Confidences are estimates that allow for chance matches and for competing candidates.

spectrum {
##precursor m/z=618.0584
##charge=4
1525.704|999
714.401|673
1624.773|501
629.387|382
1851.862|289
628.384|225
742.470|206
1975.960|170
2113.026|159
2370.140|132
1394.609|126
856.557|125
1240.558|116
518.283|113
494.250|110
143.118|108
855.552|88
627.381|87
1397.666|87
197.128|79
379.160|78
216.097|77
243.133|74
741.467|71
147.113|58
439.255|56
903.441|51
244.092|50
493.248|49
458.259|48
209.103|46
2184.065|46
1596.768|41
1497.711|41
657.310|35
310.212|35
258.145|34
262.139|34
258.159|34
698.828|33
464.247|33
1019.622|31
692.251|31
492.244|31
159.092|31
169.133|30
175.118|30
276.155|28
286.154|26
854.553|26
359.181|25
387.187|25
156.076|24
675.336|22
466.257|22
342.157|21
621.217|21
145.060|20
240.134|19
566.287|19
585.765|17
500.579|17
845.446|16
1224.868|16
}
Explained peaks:
mz,ion
1525.704,b_12
714.401,y_6
1624.773,b_13
1975.960,y_16
2113.026,y_17
2370.140,y_19
518.283,y_4
494.250,b_4
197.128,int PV
243.133,int LE
147.113,y_1
439.255,int PVLE
209.103,int AH
2184.065,y_18
1596.768,a_13
1497.711,a_12
657.310,b_5
310.212,int PVL
258.145,y_2-H2O
258.159,a_2
698.828,b_11²⁺
464.247,y_8-NH3²⁺
159.092,W immonium
169.133,int PV-CO
276.155,y_2
286.154,b_2
387.187,y_3-H2O
466.257,a_4
845.446,y_7
Putative IDs:
1) VWAHYEERPVEEVMPVLEEK [confident, 99%]
Elemental formula: C112H169N27O34S | Theoretical neutral mass: 2468.2046 Da | Matched intensity: 58% | Cleavages seen: 12 of 19 | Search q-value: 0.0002 | Protein match: Staphylococcal nuclease domain-containing protein 1 (Snd1, Q78PY7) | Protein positions: 657-676 | Precursor neutral mass: 2468.204 Da

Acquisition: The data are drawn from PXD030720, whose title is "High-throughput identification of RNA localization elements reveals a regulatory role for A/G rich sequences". The origin of the sample is Mus musculus. Conditions of this sample: material: RNA pull-down eluate from differentiated neuronal cell lysate; extract: desthiobiotinylated RNA affinity purification. The peptides result from digestion with trypsin. Recorded on Q Exactive HF. Note that fragments of known charge are reported as if singly charged.